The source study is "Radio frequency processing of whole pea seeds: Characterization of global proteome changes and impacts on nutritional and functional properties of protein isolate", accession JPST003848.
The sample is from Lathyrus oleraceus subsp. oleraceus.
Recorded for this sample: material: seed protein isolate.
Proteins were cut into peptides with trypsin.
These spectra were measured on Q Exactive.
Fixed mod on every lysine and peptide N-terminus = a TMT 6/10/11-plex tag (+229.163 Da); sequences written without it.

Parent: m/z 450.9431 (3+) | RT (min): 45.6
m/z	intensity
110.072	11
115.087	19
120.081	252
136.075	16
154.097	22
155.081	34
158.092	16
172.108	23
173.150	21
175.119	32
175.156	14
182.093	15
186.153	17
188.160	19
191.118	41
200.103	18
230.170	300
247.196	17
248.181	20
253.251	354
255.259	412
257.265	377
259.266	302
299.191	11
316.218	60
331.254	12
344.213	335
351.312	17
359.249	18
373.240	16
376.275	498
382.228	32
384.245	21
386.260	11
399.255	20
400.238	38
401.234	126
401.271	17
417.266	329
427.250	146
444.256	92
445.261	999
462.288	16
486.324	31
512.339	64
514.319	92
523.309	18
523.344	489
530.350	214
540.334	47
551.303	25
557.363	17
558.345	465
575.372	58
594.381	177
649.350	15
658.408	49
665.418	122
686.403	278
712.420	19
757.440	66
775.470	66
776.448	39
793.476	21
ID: NTIQAAFK, probability 99%
Modified residues: only the fixed ones
Calculated mass: 1349.8073 Da
Protein's organism: Pisum sativum
Observed mass: 1349.807 Da
Residues whose order the peaks leave open: none
Peak annotations:
imm F: 120.081
int QA-CO: 172.108
int QA: 200.103
tag ion: 230.170
a1: 316.218
b1: 344.213
y1-NH3: 359.249
y1: 376.275
a2: 417.266
b2-H2O: 427.250
b2: 445.261
y2: 523.344
a3: 530.350
b3-H2O: 540.334
b3: 558.345
y3: 594.381
a4: 658.408
y4: 665.418
b4: 686.403
b5: 757.440
y5-NH3: 776.448
y5: 793.476